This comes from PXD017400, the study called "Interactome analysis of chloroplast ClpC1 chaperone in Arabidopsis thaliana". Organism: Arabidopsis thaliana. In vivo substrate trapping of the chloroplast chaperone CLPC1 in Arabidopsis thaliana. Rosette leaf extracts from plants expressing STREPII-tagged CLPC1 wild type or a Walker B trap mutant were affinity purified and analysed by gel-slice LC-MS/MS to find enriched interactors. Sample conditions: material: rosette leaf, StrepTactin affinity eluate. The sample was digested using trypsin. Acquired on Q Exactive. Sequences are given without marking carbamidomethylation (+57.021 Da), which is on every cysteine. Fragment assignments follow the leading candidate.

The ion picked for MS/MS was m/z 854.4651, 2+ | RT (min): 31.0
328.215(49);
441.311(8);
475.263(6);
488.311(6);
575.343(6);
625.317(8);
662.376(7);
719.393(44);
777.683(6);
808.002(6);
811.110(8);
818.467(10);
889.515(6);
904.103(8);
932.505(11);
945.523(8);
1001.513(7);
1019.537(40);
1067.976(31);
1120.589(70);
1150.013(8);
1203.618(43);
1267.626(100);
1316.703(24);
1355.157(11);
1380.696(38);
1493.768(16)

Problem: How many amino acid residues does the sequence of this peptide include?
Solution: The peptide is 16 residues long.

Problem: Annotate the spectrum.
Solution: 488.311 y4 | 575.343 y5 | 662.376 y6 | 719.393 y7 | 818.467 y8 | 932.505 y9 | 1019.537 y10 | 1120.589 y11 | 1267.626 y12 | 1380.696 y13 | 1493.768 y14 | 441.311 b4 | 1001.513 y10-H2O | 625.317 y12-H2O++ | 1316.703 y13-CH4SO | 475.263 int LIM[Oxidation]T

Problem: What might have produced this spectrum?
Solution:
- TLLIM[Oxidation]TSNVGSSVIEK 99%

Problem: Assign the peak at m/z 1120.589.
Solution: The ion at m/z 1120.589 is y11, corresponding to the last 11 residues (TSNVGSSVIEK), charge 1+.

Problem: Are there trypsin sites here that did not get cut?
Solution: There are none.

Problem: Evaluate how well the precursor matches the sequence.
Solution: A theoretical m/z of 854.4635 puts the error at +1.9 ppm.

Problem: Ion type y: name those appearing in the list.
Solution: y4, y5, y6, y7, y8, y9, y10, y11, y12, y13 and y14.